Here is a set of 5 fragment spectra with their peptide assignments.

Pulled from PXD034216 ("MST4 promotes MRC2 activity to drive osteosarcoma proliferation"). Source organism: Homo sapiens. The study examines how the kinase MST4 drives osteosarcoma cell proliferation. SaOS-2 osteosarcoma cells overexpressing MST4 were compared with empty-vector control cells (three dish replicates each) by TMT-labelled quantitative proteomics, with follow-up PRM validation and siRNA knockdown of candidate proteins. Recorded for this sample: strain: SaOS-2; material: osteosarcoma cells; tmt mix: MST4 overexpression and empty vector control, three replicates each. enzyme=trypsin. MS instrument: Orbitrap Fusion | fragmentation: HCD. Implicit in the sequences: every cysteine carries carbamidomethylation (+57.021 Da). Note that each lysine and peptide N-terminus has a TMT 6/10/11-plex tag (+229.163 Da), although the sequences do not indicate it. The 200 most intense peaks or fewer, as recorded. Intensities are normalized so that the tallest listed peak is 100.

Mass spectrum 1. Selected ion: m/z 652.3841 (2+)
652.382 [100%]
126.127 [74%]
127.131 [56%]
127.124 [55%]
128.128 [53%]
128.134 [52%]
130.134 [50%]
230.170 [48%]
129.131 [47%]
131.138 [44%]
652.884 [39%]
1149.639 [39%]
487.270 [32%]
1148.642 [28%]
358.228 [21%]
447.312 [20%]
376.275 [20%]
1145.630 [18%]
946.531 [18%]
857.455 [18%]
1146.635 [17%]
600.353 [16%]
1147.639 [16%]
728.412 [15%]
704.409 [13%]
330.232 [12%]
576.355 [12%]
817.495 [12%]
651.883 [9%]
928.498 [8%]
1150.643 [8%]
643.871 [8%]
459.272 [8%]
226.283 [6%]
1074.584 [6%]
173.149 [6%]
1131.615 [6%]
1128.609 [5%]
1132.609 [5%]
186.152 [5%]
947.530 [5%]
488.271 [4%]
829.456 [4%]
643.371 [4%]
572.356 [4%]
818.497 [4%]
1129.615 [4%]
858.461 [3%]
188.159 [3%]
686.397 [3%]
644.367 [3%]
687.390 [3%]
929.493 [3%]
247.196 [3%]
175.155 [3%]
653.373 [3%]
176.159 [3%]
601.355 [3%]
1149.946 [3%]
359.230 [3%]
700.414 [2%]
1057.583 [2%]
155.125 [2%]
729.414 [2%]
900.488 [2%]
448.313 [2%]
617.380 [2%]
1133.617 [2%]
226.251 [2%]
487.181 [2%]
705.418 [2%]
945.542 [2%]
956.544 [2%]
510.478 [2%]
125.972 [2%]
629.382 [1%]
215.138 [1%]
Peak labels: 126.127 is reporter ion, 127.124 is reporter ion, 127.131 is reporter ion, 128.128 is reporter ion, 128.134 is reporter ion, 129.131 is reporter ion, 130.134 is reporter ion, 131.138 is reporter ion, 230.170 is cleaved tag, 330.232 is a(1), 358.228 is b(1), 359.230 is b(1)+i, 376.275 is y(1), 447.312 is y(2), 448.313 is y(2)+i, 459.272 is a(2), 487.270 is b(2), 488.271 is b(2)+i, 572.356 is a(3), 576.355 is y(3), 600.353 is b(3), 601.355 is b(3)+i, 643.871 is parent-NH3²⁺, 644.367 is parent-NH3²⁺+i, 652.382 is parent²⁺, 652.884 is parent²⁺+i, 686.397 is y(4)-H2O, 687.390 is y(4)-NH3, 700.414 is a(4), 704.409 is y(4), 705.418 is y(4)+i, 728.412 is b(4), 729.414 is b(4)+i, 817.495 is y(5), 818.497 is y(5)+i, 829.456 is a(5), 857.455 is b(5), 858.461 is b(5)+i, 928.498 is b(6), 929.493 is b(6)+i, 946.531 is y(6), 947.530 is y(6)+i
ID: QELQEAK - 0.99
Elemental formula: C51[13C]8H100N12[15N]2O18
Calculated mass: 1302.7549 Da
Matched intensity: 80%
Backbone bonds with an ion: 6 of 6
Order not fixed by the main ion series: none

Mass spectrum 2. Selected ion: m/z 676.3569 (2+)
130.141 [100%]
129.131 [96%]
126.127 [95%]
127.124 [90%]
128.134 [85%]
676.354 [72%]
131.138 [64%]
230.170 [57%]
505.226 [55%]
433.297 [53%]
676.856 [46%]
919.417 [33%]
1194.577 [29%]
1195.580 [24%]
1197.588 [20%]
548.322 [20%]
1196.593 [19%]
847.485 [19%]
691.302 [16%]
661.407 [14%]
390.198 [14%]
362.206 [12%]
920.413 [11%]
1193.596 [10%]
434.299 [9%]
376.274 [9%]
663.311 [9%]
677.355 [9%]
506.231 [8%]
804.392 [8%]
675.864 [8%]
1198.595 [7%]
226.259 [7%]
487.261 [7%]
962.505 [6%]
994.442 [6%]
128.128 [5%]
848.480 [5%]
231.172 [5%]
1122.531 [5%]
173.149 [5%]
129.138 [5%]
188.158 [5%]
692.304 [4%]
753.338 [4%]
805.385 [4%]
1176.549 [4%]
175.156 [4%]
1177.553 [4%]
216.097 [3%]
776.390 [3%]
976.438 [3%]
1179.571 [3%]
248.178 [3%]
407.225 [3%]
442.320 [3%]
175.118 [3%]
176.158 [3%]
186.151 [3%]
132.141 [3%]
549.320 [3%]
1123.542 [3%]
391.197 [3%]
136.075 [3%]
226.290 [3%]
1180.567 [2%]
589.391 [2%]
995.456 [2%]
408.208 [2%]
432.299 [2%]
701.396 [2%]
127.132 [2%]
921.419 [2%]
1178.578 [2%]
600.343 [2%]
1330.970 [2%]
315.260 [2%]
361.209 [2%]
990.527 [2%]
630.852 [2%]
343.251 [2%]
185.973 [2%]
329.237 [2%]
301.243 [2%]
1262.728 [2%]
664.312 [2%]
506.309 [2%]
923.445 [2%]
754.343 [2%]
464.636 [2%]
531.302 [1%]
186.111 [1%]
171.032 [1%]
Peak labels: 126.127 is reporter ion, 127.124 is reporter ion, 127.132 is reporter ion, 128.128 is reporter ion, 128.134 is reporter ion, 129.131 is reporter ion, 129.138 is reporter ion, 130.141 is reporter ion, 131.138 is reporter ion, 132.141 is reporter ion+i, 230.170 is cleaved tag, 231.172 is cleaved tag+i, 362.206 is a(1), 376.274 is y(1), 390.198 is b(1), 433.297 is y(2), 434.299 is y(2)+i, 505.226 is b(2), 506.231 is b(2)+i, 531.302 is y(3)-NH3, 548.322 is y(3), 661.407 is y(4), 663.311 is a(3), 664.312 is a(3)+i, 676.354 is parent²⁺, 676.856 is parent²⁺+i, 677.355 is parent²⁺+2i, 691.302 is b(3), 692.304 is b(3)+i, 776.390 is a(4), 804.392 is b(4), 847.485 is y(5), 919.417 is b(5), 920.413 is b(5)+i, 921.419 is b(5)+2i, 962.505 is y(6), 976.438 is b(6)
ID: CDWLDGK - 0.99
Elemental formula: C54[13C]8H96N12[15N]2O17S
Calculated mass: 1350.7008 Da
Matched intensity: 80%
Backbone bonds with an ion: 6 of 6
Order not fixed by the main ion series: none

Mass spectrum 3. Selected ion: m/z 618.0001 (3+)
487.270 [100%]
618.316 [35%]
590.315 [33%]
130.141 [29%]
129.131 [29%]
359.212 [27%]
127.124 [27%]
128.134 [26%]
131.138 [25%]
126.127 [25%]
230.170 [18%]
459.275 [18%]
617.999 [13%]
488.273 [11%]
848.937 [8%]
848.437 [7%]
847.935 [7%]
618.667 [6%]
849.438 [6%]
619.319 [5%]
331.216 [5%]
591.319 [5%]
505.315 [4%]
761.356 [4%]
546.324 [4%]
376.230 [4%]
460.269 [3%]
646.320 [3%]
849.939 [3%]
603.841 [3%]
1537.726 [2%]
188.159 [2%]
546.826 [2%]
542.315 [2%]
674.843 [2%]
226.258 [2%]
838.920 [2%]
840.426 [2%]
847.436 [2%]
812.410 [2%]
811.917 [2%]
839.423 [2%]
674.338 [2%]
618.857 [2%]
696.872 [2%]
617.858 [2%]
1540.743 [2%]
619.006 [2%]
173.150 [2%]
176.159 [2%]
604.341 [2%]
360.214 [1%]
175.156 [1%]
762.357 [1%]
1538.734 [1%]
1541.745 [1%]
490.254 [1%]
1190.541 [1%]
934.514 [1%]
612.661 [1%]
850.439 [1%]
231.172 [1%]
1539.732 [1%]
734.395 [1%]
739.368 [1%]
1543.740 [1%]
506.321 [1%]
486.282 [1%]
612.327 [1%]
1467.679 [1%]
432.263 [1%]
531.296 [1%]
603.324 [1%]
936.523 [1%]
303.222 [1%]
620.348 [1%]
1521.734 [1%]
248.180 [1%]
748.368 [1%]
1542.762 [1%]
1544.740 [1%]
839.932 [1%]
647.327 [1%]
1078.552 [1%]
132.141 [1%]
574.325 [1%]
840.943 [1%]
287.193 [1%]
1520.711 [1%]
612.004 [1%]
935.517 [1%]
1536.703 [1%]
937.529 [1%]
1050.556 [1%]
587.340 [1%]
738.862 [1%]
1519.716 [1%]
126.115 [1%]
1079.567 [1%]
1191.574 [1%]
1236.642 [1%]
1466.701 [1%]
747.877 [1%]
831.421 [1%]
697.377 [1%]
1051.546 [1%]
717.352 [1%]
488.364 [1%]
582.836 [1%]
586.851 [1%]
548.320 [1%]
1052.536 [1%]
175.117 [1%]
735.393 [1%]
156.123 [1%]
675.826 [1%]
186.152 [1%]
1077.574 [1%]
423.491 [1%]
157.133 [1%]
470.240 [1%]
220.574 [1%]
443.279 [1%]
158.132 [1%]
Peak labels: 126.115 is reporter ion, 126.127 is reporter ion, 127.124 is reporter ion, 128.134 is reporter ion, 129.131 is reporter ion, 130.141 is reporter ion, 131.138 is reporter ion, 132.141 is reporter ion+i, 230.170 is cleaved tag, 231.172 is cleaved tag+i, 303.222 is a(1), 331.216 is b(1), 432.263 is a(2), 460.269 is b(2), 505.315 is y(2), 506.321 is y(2)+i, 531.296 is b(3), 546.324 is y(5)²⁺, 546.826 is y(5)²⁺+i, 603.324 is y(3)-NH3, 603.841 is y(6)²⁺, 604.341 is y(6)²⁺+i, 612.004 is parent-H2O³⁺, 612.327 is parent-NH3³⁺, 612.661 is parent-NH3³⁺+i, 617.999 is parent³⁺, 620.348 is y(3), 646.320 is b(4), 647.327 is b(4)+i, 674.338 is b(8)²⁺, 674.843 is b(8)²⁺+i, 696.872 is y(8)²⁺, 697.377 is y(8)²⁺+i, 717.352 is y(4)-NH3, 734.395 is y(4), 735.393 is y(4)+i, 738.862 is b(9)²⁺, 739.368 is b(9)²⁺+i, 761.356 is b(5), 762.357 is b(5)+i
ID: TEADDKNDEK - 0.90
Elemental formula: C69[13C]12H133N16[15N]3O29
Calculated mass: 1850.9830 Da
Matched intensity: 41%
Backbone bonds with an ion: 9 of 9
Order not fixed by the main ion series: none

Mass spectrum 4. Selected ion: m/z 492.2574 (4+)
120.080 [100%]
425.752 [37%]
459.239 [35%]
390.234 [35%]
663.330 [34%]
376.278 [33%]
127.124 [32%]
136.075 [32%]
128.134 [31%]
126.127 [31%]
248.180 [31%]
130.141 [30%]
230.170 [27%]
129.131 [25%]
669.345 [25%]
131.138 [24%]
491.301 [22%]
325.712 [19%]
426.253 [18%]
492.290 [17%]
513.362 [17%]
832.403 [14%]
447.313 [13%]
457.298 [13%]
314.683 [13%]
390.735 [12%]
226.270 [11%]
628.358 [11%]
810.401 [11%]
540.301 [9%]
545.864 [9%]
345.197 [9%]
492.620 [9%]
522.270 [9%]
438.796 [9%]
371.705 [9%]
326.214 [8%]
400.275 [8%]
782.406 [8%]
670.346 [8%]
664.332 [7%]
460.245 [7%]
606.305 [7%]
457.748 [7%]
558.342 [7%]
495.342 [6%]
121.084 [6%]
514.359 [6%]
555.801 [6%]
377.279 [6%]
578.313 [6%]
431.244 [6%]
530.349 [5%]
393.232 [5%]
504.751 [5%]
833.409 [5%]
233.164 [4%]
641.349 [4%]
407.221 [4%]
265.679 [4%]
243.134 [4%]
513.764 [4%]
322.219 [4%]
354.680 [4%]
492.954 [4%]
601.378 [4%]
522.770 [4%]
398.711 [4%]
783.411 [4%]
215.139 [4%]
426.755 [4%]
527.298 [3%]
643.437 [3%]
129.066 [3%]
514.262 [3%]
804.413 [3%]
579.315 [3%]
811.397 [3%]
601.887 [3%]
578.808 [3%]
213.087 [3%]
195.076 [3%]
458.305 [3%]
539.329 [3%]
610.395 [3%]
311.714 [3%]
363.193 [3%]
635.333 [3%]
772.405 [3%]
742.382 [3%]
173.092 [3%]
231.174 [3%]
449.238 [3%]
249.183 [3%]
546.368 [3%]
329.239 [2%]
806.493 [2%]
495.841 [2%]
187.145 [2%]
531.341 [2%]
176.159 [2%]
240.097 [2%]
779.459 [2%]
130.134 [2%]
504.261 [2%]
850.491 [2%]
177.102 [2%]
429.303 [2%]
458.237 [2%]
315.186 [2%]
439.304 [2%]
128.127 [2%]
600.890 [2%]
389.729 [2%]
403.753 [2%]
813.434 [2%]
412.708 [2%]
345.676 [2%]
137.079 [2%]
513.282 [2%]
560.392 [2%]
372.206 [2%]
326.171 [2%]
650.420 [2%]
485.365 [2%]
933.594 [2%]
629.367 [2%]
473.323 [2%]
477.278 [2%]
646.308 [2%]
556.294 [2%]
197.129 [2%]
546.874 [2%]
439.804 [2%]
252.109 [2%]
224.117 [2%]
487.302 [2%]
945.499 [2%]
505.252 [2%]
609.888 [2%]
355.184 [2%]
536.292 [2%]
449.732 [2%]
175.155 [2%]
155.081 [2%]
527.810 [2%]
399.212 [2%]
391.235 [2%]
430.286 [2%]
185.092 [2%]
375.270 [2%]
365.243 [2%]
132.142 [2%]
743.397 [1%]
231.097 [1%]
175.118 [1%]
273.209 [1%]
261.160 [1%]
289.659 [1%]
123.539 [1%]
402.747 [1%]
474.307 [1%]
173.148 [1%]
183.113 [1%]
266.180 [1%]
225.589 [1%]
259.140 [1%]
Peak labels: 120.080 is imm F, 121.084 is imm F+i, 126.127 is reporter ion, 127.124 is reporter ion, 128.127 is reporter ion, 128.134 is reporter ion, 129.131 is reporter ion, 130.134 is reporter ion, 130.141 is reporter ion, 131.138 is reporter ion, 132.142 is reporter ion+i, 230.170 is cleaved tag, 231.174 is cleaved tag+i, 314.683 is y(3)²⁺, 315.186 is y(3)²⁺+i, 345.197 is b(1), 363.193 is y(4)-NH3²⁺, 371.705 is y(4)²⁺, 372.206 is y(4)²⁺+i, 376.278 is y(1), 377.279 is y(1)+i, 398.711 is y(5)-NH3²⁺, 399.212 is y(5)-NH3²⁺+i, 407.221 is y(5)²⁺, 431.244 is a(2), 449.238 is y(6)-NH3²⁺, 457.748 is y(6)²⁺, 459.239 is b(2), 460.245 is b(2)+i, 513.764 is y(7)-NH3²⁺, 514.262 is y(7)-NH3²⁺+i, 522.270 is y(7)²⁺, 522.770 is y(7)²⁺+i, 578.313 is a(3), 579.315 is a(3)+i, 606.305 is b(3), 628.358 is y(3), 629.367 is y(3)+i, 635.333 is a(4), 646.308 is b(4)-NH3, 663.330 is b(4), 664.332 is b(4)+i, 782.406 is a(5), 783.411 is a(5)+i, 810.401 is b(5), 811.397 is b(5)+i, 813.434 is y(5)
ID: DNFGFIETANHDK - 0.99
Elemental formula: C82[13C]8H134N20[15N]2O27
Calculated mass: 1964.9998 Da
Matched intensity: 48%
Backbone bonds with an ion: 11 of 12
Order not fixed by the main ion series: H11-D12

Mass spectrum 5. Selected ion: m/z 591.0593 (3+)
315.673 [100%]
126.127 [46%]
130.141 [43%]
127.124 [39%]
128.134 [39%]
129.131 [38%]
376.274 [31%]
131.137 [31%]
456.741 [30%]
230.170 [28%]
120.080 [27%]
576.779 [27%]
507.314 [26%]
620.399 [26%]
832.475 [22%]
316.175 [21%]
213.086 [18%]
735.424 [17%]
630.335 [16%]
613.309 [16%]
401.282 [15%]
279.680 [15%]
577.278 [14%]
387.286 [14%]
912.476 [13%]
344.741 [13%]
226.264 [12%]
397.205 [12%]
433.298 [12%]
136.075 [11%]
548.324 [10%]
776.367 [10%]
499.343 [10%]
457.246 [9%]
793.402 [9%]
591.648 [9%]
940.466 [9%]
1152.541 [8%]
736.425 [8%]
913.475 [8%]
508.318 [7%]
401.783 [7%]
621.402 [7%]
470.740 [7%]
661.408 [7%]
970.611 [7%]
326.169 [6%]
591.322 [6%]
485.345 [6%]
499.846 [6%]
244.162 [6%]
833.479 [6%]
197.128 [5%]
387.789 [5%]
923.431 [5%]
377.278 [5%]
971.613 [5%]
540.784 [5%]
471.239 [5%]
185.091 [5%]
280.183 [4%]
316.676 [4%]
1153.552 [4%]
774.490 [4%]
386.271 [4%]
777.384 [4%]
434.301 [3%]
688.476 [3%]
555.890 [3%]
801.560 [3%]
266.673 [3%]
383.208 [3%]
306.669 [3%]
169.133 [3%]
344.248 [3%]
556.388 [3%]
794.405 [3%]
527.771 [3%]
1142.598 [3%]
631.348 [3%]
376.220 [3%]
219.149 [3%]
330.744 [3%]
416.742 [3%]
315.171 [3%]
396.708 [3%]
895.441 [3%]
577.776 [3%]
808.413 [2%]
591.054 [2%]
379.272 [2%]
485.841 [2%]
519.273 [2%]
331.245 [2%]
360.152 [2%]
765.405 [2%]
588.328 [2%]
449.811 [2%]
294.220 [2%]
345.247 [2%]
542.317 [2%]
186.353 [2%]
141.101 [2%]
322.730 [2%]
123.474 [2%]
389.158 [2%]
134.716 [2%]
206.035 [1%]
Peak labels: 126.127 is reporter ion, 127.124 is reporter ion, 128.134 is reporter ion, 129.131 is reporter ion, 130.141 is reporter ion, 131.137 is reporter ion, 230.170 is cleaved tag, 294.220 is b(1)²⁺, 344.741 is b(2)²⁺, 376.274 is y(1), 377.278 is y(1)+i, 401.282 is b(3)²⁺, 401.783 is b(3)²⁺+i, 433.298 is y(2), 434.301 is y(2)+i, 449.811 is b(4)²⁺, 499.343 is b(5)²⁺, 499.846 is b(5)²⁺+i, 548.324 is y(3), 555.890 is b(6)²⁺, 556.388 is b(6)²⁺+i, 661.408 is y(4), 688.476 is b(2), 774.490 is y(5), 801.560 is b(3), 970.611 is y(7), 971.613 is y(7)+i
ID: KTIPVILDGK - 0.99
Elemental formula: C74[13C]12H150N15[15N]3O20
Calculated mass: 1770.1587 Da
Matched intensity: 38%
Backbone bonds with an ion: 9 of 9
Order not fixed by the main ion series: none